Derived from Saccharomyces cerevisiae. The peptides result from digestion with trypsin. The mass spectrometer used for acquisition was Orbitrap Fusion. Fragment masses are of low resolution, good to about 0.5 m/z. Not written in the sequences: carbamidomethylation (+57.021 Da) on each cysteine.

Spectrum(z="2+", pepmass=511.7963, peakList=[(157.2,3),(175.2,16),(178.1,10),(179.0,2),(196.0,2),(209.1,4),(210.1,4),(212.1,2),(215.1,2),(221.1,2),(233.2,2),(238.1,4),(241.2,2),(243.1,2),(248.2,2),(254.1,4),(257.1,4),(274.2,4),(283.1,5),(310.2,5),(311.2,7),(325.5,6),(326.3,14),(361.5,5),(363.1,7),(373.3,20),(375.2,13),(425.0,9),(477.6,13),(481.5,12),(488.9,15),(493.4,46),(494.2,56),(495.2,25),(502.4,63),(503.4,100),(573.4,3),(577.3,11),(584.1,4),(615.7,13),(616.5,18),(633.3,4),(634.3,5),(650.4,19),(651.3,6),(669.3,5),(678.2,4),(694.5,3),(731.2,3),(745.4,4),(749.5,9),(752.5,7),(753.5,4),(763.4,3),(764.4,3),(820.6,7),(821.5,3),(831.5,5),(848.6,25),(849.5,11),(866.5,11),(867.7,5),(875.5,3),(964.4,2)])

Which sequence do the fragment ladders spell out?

The precursor ion (m/z 511.7963, charge 2+) has a neutral mass of 1021.578 Da.

Start at 19.018 (water plus a proton) and follow the y series from the C-terminus:
y1 175.2: +156.2 = R
y2 274.2: +99.0 = V
y3 373.3: +99.1 = V
y4 502.4: +129.1 = E
y6 752.5: +250.1 = a gap that fits H + L/I, or S + Y (order open)
y7 866.5: +114.0 = N
Mass difference, last y ion to MH+: 156.1 = R

b series, read from the N-terminus, starting from a proton (1.007):
b ion 650.4: +649.4 = an unresolved gap
b ion 749.5: +99.1 = V
b ion 848.6: +99.1 = V
Going from the last b ion to the whole peptide (MH+ minus water): 156.0 = R

So far the sequence reads RN<250.1>EVVR, with masses in place of the unread parts.

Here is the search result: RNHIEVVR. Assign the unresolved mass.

- HI: calculated 250.143, observed 250.1
Peptide mass: 1021.578 Da (calculated).

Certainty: almost certain
Fragment ions:
ion	m/z
y4	502.4
a4	493.4
b7	848.6
y3	373.3
b5	650.4
y1	175.2
b6++	375.2
y7	866.5
b7++ or y7-H2O++	425.0
b6	749.5
y6	752.5
b5 isotope	651.3
b7-NH3	831.5
y7 isotope	867.7
y6 isotope	753.5
b5-NH3	633.3
y2	274.2
b2-NH3	254.1
y1-H2O	157.2